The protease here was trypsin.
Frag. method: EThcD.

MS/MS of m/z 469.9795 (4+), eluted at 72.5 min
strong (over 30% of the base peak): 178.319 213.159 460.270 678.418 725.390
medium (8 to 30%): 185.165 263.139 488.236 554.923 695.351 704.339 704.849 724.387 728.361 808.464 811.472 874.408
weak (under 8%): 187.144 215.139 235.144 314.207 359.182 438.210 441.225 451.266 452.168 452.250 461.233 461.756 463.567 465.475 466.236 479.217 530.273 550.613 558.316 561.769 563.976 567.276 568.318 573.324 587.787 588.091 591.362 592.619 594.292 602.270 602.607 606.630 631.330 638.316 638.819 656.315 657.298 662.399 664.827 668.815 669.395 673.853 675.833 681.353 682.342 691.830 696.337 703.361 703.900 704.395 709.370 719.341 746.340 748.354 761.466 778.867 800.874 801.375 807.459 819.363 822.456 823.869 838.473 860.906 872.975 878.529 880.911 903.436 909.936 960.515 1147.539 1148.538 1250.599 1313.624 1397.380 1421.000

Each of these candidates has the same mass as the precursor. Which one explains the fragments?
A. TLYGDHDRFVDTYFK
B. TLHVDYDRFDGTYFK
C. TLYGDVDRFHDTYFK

The answer is TLYGDHDRFVDTYFK, option A.

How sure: very high, 99%
Peak identities: y13³⁺ = 554.92 | y14³⁺ = 592.62 | z3 = 441.23 | z5 = 657.30 | z7 = 903.44 | z8²⁺ = 530.27 | z9²⁺ = 587.79 | z10²⁺ = 656.32 | z13²⁺ = 823.87 | b2 = 215.14 | c4 = 452.25 | c5 = 567.28 | c6 = 704.34 | c7 = 819.36 | c8²⁺ = 488.24 | c9²⁺ = 561.77 | c11²⁺ = 668.82 | c12²⁺ = 719.34 | c13²⁺ = 800.87 | c14²⁺ = 874.41 | a2 = 187.14 | precursor-H2O⁴⁺ = 465.48 | c13²⁺ 13C = 801.38